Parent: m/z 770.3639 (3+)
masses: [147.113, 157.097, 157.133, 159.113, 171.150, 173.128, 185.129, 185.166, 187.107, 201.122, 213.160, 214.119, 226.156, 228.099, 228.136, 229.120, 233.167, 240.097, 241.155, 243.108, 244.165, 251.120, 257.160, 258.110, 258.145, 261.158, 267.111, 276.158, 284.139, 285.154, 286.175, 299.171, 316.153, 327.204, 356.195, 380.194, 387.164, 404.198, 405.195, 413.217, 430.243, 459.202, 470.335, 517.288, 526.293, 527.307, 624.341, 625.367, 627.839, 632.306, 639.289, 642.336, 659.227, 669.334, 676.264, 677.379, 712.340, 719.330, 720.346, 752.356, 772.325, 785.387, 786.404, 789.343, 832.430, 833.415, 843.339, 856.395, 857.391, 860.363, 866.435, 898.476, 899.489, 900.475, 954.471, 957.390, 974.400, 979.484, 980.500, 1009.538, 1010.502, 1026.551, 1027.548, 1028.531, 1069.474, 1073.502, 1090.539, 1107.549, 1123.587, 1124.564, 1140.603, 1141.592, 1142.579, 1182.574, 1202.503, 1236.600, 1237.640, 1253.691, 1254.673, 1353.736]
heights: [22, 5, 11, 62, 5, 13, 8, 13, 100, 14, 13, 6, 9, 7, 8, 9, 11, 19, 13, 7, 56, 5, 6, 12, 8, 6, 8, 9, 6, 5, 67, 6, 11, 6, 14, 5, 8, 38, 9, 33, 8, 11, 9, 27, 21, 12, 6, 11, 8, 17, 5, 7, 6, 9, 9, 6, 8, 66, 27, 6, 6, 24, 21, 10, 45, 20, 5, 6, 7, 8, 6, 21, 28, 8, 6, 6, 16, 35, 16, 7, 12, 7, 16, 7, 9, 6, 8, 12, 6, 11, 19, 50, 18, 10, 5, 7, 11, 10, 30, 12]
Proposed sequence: ALNC(cam)C(cam)GLAGGVEQFISDIC(cam)PK [0.99]
Modifications: carbamidomethylation on C4, carbamidomethylation on C5 and carbamidomethylation on C19
Chemical formula: C97H157N27O32S3
Monoisotopic mass: 2308.0650 Da
Error: +2.1 ppm
Intensity explained: 32%
Backbone bonds with an ion: 17 of 20
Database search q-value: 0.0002
Source protein: CD9 antigen (CD9, P21926)
Residues: 149-169
Precursor neutral mass: 2308.070 Da
Residues the ladder does not order: A1-L2, C5-G6
Peaks accounted for: 147.11 = y1+, 157.13 = a2+, 185.13 = b2+, 214.12 = int(GGV), 226.16 = y2-H2O+, 244.17 = y2+, 285.15 = int(AGGV), 299.17 = b3+, 316.15 = int(ISD), 387.16 = y3-NH3+, 404.20 = y3+, 459.20 = b4+, 517.29 = y4+, 632.31 = y5+, 659.23 = b6-NH3+, 676.26 = b6+, 719.33 = y6+, 752.36 = y14-NH3++, 772.33 = b7-NH3+, 789.34 = b7+, 832.43 = y7+, 843.34 = b8-NH3+, 860.36 = b8+, 957.39 = b10-NH3+, 974.40 = b10+, 979.48 = y8+, 1073.50 = b11+, 1090.54 = y9-NH3+, 1107.55 = y9+, 1236.60 = y10+

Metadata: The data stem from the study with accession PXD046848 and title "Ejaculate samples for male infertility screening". Sampled organism(s): Homo sapiens. Experimental condition: material: seminal plasma; clinical group: healthy normozoospermic fertile. Protein cleavage by trypsin. Spectra from Q Exactive HF.